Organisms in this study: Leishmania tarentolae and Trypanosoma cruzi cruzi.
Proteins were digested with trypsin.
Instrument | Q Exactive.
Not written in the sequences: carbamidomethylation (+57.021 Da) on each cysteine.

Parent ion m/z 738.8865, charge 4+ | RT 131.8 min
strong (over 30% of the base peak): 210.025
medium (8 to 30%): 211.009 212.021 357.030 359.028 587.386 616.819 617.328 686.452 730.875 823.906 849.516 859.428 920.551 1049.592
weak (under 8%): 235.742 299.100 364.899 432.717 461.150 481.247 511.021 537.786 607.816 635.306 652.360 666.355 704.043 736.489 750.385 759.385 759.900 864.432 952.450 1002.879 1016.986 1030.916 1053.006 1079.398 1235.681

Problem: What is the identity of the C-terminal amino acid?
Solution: K, lysine.

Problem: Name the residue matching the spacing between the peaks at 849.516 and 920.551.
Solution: Delta = 71.035; match: alanine (A) (residue mass 71.037).

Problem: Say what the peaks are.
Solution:
859.428 b17^2+
616.819 b12^2+
823.906 b16^2+
920.551 y8
730.875 b14^2+
587.386 y5
1049.592 y9
849.516 y7
686.452 y6
759.385 b15^2+
666.355 b13^2+
1235.681 y10
432.717 b8^2+
864.432 b8
607.816 b12-18^2+
1016.986 b19^2+
537.786 b10^2+
635.306 b18^3+
481.247 b9^2+
750.385 b15-18^2+

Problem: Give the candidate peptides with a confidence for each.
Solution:
1) HGEIREAAPLTGVEGEAWEAYVALQKK: 0.99

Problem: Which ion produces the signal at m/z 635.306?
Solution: m/z 635.306 is identified as b18^3+, representing the first 18 residues (HGEIREAAPLTGVEGEAW), charge 3+.

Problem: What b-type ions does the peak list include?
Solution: b8, b9, b10, b12, b13, b14, b15, b16, b17, b18 and b19.